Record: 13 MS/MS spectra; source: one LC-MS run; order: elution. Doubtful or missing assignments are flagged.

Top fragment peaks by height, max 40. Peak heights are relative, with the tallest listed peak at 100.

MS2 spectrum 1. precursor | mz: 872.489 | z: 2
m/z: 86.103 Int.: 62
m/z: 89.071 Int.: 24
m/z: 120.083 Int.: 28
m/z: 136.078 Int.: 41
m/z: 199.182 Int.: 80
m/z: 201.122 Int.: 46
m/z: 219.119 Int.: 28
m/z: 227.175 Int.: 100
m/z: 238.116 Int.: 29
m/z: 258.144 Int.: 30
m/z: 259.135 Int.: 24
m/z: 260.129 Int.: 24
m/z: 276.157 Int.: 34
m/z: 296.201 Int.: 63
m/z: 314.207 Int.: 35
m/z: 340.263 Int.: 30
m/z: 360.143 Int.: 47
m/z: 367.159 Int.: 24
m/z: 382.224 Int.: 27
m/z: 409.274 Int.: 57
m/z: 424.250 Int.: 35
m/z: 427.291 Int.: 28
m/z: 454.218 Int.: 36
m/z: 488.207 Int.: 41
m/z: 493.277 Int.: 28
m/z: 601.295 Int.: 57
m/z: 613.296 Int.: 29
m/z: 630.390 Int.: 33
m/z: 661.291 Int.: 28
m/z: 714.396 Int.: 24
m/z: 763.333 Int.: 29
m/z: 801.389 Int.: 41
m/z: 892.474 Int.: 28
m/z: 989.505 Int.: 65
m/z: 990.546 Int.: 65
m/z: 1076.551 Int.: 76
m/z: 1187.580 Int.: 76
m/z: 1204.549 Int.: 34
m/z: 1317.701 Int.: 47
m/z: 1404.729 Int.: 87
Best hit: ILLSLQSPFN(deam)QLIEK 90%
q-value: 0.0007
Fragment assignments: 120.083 (imm F), 199.182 (a2), 201.122 (internal LS), 227.175 (b2), 258.144 (y2-H2O), 276.157 (y2), 314.207 (internal LLS), 340.263 (b3), 409.274 (b4-H2O), 427.291 (b4), 601.295 (internal PFN(deam)QL), 630.390 (y5), 892.474 (y7), 1076.551 (y9), 1187.580 (y10-NH3), 1317.701 (y11), 1404.729 (y12)

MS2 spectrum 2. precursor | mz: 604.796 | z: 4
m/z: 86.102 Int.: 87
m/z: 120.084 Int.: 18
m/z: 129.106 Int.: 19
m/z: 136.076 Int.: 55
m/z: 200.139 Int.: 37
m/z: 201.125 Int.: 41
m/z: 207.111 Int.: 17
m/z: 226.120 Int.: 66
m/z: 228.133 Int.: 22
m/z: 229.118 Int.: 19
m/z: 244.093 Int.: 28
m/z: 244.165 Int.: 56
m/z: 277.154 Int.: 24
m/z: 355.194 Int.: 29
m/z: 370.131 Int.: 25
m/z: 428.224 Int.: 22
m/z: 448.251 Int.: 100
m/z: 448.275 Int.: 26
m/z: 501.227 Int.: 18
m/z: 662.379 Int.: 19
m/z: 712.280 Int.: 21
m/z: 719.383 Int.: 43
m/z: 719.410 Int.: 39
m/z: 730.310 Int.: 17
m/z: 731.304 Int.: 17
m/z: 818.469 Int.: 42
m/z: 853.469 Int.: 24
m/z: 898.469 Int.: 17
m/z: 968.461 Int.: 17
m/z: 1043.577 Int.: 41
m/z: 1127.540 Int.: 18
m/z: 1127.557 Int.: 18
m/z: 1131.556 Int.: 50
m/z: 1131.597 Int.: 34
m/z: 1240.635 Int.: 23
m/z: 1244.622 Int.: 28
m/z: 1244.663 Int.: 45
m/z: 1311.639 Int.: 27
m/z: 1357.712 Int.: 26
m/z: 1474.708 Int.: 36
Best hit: (cam)-DTNLNDVLYAIDNQHFIEPK 35%
Fragment assignments: 136.076 (imm Y), 244.165 (y2), 355.194 (y3-H2O), 370.131 (b3-H2O), 501.227 (b4), 712.280 (b6-H2O), 730.310 (b6), 898.469 (y7), 1127.540 (y9), 1240.635 (y10), 1311.639 (y11), 1474.708 (y12)

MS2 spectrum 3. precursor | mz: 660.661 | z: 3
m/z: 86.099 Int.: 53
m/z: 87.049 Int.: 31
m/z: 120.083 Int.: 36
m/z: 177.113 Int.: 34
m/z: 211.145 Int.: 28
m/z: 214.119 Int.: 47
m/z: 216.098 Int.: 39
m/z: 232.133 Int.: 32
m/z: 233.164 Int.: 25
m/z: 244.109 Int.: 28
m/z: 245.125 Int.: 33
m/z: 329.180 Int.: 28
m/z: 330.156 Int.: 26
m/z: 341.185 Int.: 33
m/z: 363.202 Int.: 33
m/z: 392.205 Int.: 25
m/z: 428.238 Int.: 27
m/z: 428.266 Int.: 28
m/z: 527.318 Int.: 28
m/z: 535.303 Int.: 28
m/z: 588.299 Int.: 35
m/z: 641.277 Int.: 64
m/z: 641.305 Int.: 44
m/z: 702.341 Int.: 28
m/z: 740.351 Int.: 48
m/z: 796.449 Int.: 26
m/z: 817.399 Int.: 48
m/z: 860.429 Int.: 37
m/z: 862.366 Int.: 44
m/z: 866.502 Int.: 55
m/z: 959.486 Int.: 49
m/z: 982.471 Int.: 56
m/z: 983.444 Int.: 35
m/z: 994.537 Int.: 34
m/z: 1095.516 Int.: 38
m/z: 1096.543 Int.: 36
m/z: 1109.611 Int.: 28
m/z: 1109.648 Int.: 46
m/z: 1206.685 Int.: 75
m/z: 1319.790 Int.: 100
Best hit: GWTVNLGGVLGGQVYDSTR selected as M+1 30% or GWTVNLGGVLGGQ(deam)VYDSTR 15% or GWTVN(deam)LGGVLGGQVYDSTR 10%
Fragment assignments (best match): 86.099 (imm L/I), 244.109 (b2), 363.202 (y3), 641.277 (y5), 740.351 (y6), 982.471 (y9)

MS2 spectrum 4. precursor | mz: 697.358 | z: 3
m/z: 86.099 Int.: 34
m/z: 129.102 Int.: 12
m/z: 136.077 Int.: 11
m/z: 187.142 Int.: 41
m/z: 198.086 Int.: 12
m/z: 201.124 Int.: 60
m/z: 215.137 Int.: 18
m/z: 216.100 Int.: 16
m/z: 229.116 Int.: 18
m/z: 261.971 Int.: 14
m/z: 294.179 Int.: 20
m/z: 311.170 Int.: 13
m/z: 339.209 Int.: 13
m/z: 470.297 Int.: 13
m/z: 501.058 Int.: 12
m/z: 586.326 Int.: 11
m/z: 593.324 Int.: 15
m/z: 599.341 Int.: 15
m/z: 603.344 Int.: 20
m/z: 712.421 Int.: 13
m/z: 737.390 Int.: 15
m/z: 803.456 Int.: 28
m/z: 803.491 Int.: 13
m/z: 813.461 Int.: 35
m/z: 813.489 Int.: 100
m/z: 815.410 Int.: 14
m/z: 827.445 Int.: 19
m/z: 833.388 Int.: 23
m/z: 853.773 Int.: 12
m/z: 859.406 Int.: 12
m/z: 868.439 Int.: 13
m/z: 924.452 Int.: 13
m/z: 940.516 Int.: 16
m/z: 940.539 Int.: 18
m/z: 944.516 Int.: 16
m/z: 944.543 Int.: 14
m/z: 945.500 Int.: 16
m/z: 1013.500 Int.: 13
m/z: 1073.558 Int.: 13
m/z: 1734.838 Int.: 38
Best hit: (cam)-GTIFLDEIAEMPLQLQSK 20% or (cam)-GTIFLDEIAEMPIQLQSK 20%
Fragment assignments (best match): 86.099 (imm L/I), 129.102 (y1-H2O), 198.086 (b2-H2O), 216.100 (b2), 311.170 (b3-H2O), 586.326 (y5-NH3), 603.344 (y5), 813.489 (y7), 833.388 (b7), 944.516 (y8), 1073.558 (y9)

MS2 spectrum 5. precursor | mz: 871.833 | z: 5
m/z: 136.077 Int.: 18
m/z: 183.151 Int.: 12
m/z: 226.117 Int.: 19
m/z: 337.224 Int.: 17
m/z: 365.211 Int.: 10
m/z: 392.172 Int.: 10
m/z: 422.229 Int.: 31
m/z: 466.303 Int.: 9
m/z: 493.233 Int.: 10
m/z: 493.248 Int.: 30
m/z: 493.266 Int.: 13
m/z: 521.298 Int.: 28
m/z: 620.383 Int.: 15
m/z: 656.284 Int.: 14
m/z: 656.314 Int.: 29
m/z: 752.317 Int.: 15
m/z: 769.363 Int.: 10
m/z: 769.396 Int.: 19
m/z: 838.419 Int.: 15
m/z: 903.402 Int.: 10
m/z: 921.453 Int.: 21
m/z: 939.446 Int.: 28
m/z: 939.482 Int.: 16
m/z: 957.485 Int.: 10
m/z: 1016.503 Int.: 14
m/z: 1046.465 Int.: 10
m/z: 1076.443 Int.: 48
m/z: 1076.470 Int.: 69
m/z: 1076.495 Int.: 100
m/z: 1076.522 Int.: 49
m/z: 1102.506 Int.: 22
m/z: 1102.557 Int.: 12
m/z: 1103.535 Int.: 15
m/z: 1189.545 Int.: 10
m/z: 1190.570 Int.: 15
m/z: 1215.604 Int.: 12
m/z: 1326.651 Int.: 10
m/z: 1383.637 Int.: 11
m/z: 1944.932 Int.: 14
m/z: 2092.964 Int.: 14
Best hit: (cam)-IGGHAYLSTYPGPIGVVVSPQLFGLNNYGHIPNLC(cam)SLC(cam)GR 20% or IGGH(cam)AYLSTYPGPIGVVVSPQLFGLNNYGHIPNLC(cam)SLC(cam)GR 15%
Fragment assignments (best match): 136.077 (imm Y), 392.172 (y3), 466.303 (internal PIGVV), 493.248 (b5), 656.314 (b6), 752.317 (y6), 769.396 (b7), 838.419 (b8-H2O), 939.482 (b9-H2O), 957.485 (b9), 1076.495 (y9), 1215.604 (y21^2), 1326.651 (y11), 1383.637 (y12), 1944.932 (y17)

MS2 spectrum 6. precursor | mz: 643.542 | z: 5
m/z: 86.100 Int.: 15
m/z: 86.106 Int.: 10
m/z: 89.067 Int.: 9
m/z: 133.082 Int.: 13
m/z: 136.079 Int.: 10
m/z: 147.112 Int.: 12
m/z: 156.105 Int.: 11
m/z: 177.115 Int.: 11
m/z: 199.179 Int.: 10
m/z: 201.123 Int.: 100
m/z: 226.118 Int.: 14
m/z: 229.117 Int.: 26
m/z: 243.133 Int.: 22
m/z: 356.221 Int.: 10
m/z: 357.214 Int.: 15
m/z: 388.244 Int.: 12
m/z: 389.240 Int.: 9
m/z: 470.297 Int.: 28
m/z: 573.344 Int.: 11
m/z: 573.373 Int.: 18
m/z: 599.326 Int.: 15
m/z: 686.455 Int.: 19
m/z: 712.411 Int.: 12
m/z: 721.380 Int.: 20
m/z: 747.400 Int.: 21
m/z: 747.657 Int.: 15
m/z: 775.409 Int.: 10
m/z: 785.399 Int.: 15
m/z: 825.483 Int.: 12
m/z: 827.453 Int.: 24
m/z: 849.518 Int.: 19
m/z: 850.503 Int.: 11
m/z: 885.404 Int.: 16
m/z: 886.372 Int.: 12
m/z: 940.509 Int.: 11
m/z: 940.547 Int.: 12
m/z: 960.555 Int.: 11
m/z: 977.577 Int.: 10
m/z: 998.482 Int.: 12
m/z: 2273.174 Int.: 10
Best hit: DILDKIELIGNENHGLYLADQYIK(cam)GIAK 35%
Fragment assignments: 147.112 (y1), 201.123 (a2), 229.117 (b2), 357.214 (internal LDK), 470.297 (internal ILDK), 573.373 (y5), 686.455 (y6), 827.453 (b7), 849.518 (y7), 940.547 (b8), 960.555 (y8-NH3), 977.577 (y8)

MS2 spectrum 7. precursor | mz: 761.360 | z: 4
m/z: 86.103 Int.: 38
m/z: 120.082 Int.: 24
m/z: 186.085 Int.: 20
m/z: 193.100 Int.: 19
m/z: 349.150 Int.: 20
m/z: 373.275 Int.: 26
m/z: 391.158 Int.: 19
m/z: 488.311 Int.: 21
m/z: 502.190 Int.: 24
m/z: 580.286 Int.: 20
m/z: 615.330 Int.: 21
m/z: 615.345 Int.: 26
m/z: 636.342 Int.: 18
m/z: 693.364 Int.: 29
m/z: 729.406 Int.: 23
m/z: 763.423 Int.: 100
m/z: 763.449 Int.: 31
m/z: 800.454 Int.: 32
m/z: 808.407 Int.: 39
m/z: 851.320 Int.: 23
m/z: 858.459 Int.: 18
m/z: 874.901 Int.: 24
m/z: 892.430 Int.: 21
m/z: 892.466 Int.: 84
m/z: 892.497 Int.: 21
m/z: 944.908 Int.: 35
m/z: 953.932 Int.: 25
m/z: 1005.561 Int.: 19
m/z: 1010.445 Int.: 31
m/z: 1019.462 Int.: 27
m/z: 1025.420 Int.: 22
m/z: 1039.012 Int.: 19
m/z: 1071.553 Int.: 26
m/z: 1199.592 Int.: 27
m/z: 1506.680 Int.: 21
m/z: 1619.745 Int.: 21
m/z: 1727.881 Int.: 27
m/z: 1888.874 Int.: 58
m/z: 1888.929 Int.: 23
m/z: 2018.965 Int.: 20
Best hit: GVSAHQITTGEAC(cam)H(cam)LEASMIEGAFDLLK 25% or GVSAHQITTGE(cam)AC(cam)HLEASMIEGAFDLLK 10% or GVSAHQITTGEAC(cam)HLE(cam)ASMIEGAFDLLK 5%
Fragment assignments (best match): 120.082 (imm F), 373.275 (y3), 391.158 (internal GAFD), 488.311 (y4), 580.286 (b6), 693.364 (b7), 763.423 (y7), 874.901 (b16^2), 892.466 (y8), 953.932 (b18^2), 1005.561 (y9), 1010.445 (b19-H2O^2), 1019.462 (b19^2), 1506.680 (b14), 1619.745 (b15), 1888.874 (b18-H2O)

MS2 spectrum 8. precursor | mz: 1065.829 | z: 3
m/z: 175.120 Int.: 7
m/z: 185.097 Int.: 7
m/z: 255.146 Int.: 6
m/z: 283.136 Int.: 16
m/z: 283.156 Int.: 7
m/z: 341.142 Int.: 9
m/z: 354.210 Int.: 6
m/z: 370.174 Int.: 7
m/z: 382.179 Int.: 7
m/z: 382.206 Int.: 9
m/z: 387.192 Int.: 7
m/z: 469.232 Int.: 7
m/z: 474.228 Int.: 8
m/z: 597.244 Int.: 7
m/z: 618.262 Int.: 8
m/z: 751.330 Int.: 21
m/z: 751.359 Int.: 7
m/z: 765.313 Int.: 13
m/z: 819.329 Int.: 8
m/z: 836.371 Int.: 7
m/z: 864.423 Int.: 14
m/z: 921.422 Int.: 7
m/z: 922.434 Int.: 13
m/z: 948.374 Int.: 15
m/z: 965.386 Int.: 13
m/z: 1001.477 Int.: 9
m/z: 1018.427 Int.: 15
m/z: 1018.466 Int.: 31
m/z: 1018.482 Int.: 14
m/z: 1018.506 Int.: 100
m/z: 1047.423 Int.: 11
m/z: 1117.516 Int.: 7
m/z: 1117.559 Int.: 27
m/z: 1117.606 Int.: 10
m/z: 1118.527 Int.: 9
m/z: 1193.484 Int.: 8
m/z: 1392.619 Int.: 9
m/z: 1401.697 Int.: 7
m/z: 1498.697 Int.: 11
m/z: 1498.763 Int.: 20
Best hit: not identified

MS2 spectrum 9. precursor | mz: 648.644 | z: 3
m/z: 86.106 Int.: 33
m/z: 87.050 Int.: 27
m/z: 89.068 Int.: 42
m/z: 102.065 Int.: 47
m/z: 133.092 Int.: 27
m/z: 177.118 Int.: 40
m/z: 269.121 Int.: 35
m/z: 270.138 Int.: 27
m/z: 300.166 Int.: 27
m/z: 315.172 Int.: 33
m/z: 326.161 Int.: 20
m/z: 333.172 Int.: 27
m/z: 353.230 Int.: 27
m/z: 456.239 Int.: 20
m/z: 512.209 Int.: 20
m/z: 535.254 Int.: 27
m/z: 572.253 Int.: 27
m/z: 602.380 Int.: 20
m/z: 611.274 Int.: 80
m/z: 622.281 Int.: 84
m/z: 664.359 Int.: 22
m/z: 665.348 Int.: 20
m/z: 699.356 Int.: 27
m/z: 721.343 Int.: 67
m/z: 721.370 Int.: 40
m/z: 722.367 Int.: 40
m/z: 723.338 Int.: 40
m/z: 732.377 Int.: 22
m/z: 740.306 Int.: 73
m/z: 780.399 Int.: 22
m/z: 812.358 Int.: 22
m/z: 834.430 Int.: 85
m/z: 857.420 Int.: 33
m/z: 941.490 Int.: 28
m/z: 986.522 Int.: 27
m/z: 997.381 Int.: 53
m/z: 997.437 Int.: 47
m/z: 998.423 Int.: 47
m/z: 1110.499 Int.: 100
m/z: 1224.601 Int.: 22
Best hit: HMGWVEAADLIVSAME(cam)K 50% or HMGWVEAADLIVSAMEK(cam) 10% or HMGWVEAADLIVSAM(cam)EK 10%
Fragment assignments (best match): 315.172 (y2-H2O), 333.172 (y2), 512.209 (b4), 535.254 (y4), 611.274 (b5), 622.281 (y5), 721.343 (y6), 740.306 (b6), 834.430 (y7), 997.437 (b9), 1110.499 (b10)

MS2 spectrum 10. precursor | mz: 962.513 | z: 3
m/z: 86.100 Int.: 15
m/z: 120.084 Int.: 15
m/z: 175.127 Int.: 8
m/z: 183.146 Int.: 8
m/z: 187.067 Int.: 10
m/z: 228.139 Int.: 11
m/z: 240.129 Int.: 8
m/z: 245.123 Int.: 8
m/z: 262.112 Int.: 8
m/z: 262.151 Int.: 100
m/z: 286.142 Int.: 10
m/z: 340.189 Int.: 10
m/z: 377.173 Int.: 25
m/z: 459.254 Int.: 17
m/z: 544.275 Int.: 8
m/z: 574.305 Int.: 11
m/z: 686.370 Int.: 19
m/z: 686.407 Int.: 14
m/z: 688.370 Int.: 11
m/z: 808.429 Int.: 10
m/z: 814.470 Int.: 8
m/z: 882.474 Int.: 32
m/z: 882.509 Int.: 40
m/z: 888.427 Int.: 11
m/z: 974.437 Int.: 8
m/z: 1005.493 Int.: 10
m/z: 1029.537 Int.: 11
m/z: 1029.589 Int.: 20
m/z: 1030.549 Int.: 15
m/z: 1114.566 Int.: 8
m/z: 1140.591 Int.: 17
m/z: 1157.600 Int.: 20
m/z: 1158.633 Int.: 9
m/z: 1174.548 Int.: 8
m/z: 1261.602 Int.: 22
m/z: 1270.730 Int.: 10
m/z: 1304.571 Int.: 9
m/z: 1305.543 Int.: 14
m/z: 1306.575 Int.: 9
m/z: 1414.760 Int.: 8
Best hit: GSIGSMGKPIEGFLVAAIQFPVPIVN(deam)SR 90%
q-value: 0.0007
Fragment assignments: 120.084 (imm F), 245.123 (y2-NH3), 262.151 (y2), 340.189 (internal PIE), 377.173 (y3), 544.275 (internal PIEGF), 686.370 (y6), 808.429 (b17^2), 882.509 (y8), 1029.589 (y9), 1114.566 (b12), 1140.591 (y10-NH3), 1261.602 (b13), 1270.730 (y11), 1414.760 (y27^2)

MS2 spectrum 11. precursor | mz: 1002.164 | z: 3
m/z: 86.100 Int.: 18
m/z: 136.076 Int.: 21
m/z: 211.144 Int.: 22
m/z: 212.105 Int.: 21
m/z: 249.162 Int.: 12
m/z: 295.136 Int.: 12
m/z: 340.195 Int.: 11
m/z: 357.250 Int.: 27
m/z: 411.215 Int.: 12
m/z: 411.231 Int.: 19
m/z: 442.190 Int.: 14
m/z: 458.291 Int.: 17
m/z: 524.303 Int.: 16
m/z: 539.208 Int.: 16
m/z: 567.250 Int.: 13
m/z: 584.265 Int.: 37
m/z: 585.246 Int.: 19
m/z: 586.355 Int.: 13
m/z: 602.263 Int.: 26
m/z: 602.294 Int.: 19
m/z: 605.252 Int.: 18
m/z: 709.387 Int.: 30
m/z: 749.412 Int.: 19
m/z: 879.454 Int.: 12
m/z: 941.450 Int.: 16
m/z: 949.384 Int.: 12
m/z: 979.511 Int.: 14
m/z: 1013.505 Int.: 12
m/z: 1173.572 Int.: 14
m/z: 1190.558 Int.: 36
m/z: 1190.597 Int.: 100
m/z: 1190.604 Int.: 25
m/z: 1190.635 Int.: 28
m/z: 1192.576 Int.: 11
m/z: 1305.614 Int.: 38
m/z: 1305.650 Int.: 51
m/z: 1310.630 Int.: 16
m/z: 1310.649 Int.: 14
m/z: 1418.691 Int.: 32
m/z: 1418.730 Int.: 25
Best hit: NSIN(deam)TAPLEALNAYLLDPNTEYQTPLK 60% or N(deam)SINTAPLEALNAYLLDPNTEYQTPLK 20%
Fragment assignments (best match): 136.076 (imm Y), 357.250 (y3), 442.190 (internal PNTE), 458.291 (y4), 524.303 (internal PLEAL), 584.265 (b6-H2O), 585.246 (b6-NH3), 586.355 (y5), 605.252 (internal PNTEY), 749.412 (y6), 941.450 (b9), 979.511 (y8), 1173.572 (y10-NH3), 1190.604 (y10), 1305.650 (y11), 1310.649 (b13), 1418.730 (y12)

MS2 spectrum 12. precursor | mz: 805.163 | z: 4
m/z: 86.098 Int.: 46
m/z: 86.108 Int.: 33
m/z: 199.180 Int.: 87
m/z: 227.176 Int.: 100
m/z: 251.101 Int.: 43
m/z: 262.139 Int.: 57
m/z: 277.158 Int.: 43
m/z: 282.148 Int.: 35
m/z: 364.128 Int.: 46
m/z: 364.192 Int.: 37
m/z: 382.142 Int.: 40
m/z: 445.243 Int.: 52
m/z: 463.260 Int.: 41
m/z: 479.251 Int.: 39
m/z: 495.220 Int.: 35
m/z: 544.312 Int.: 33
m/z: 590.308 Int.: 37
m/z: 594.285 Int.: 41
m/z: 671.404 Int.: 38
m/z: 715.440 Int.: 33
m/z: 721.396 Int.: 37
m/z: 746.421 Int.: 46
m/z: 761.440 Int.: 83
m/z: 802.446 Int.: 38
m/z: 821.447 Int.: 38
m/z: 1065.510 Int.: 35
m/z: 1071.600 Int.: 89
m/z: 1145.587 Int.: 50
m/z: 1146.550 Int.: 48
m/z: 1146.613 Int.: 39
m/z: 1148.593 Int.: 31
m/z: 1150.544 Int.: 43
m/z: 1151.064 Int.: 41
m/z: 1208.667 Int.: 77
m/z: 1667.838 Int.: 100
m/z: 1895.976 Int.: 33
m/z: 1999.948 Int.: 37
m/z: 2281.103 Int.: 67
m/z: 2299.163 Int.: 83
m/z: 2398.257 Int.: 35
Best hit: LLMSYLVVPTTANFN(deam)NVMHGGELLNLLDK 35% or LLMSYLVVPTTANFNN(deam)VMHGGELLNLLDK 35% or LLMSYLVVPTTAN(deam)FNNVMHGGELLNLLDK 10%
Fragment assignments (best match): 86.098 (imm L/I), 199.180 (a2), 227.176 (b2), 251.101 (internal SY), 262.139 (y2), 382.142 (internal MSY), 445.243 (b4), 590.308 (b5-H2O), 715.440 (y6), 721.396 (b6), 802.446 (b7-H2O), 1065.510 (b19-NH3^2), 1071.600 (y10), 1208.667 (y11), 1667.838 (y15), 2281.103 (y21-H2O), 2299.163 (y21)

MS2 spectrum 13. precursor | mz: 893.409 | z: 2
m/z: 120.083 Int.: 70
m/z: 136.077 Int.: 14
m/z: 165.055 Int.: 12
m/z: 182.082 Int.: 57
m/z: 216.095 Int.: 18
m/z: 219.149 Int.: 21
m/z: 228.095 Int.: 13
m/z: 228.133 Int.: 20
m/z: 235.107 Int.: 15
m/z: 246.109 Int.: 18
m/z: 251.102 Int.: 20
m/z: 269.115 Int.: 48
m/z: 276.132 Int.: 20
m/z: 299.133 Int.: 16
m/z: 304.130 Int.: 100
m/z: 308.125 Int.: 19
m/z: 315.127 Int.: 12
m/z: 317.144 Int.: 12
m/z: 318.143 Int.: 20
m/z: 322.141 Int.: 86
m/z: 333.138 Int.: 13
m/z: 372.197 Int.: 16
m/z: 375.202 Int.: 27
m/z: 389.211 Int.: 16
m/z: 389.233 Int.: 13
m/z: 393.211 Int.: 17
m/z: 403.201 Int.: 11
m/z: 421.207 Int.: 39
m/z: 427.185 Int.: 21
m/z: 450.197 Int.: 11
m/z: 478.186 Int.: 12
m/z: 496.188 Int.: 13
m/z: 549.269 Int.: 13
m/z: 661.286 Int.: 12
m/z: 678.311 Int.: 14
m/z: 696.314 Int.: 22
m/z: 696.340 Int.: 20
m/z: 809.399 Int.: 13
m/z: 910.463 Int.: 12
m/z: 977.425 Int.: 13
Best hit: SSFVQFLTNTFSTGSY 99%
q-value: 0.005
Fragment assignments: 120.083 (imm F), 136.077 (imm Y), 182.082 (y1), 235.107 (internal SF), 246.109 (internal STG), 251.102 (y2-H2O), 269.115 (y2), 304.130 (b3-H2O), 308.125 (y3-H2O), 322.141 (b3), 375.202 (internal FVQ), 403.201 (b4-H2O), 421.207 (b4), 427.185 (y4), 549.269 (b5), 661.286 (y6), 696.340 (b6), 910.463 (b8), 977.425 (y9)

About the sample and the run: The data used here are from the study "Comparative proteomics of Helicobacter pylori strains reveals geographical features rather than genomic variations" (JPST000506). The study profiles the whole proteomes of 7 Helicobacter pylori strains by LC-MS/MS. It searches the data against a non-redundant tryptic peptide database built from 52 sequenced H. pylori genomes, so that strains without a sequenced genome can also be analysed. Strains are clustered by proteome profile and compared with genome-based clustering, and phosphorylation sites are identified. Conditions of this sample: organism: Helicobacter pylori. The enzyme used for digestion was trypsin.